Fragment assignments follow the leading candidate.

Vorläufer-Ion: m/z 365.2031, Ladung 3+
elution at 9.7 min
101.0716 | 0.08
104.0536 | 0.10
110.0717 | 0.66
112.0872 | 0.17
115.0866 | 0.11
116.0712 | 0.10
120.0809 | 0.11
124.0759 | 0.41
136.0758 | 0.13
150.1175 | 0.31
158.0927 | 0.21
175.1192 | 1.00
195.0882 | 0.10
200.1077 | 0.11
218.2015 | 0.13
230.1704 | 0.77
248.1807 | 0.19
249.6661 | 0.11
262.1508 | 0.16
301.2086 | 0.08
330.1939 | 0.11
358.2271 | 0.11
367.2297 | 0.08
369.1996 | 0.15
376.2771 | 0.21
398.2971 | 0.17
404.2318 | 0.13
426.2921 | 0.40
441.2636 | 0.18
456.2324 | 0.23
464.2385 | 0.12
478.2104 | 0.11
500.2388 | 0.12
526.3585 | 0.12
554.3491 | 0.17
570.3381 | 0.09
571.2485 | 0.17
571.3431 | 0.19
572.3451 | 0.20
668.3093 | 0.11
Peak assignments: 175.1192 [y1 +R] | 262.1508 [y2 +S] | 200.1077 [y3++ +H] | 456.2324 [y4 +G] | 571.2485 [y5 +D] | 668.3093 [y6 +P] | 426.2921 [b2 +(tmt)-PV] | 158.0927 [y1-NH3] | 398.2971 [a2] | 110.0717 [Imm-H] | 112.0872 [Imm-R-NH3] | 230.1704 [cleaved tag]
Proposed peptides:
#1 (tmt)-PVPDGHSR (confidence 99%)
PTMs: a TMT 6/10/11-plex tag on the N-terminus; Calculated monoisotopic mass: 1092.5879 Da; Error: -0.4 ppm; Intensity explained: 51%; Bond coverage: 6 of 7; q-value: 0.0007; Observed mass: 1092.587 Da; Cleavage: one end was not made by the enzyme

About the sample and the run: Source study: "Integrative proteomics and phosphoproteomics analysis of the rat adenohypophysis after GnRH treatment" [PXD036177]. Sampled organism(s): Rattus norvegicus. Conditions of this sample: material: adenohypophysis; multiplexed conditions: negative control and GnRH (gonadorelin) treated. The sample was digested using trypsin. The peptide ions were fragmented by HCD; the mass spectrometer was Q Exactive HF.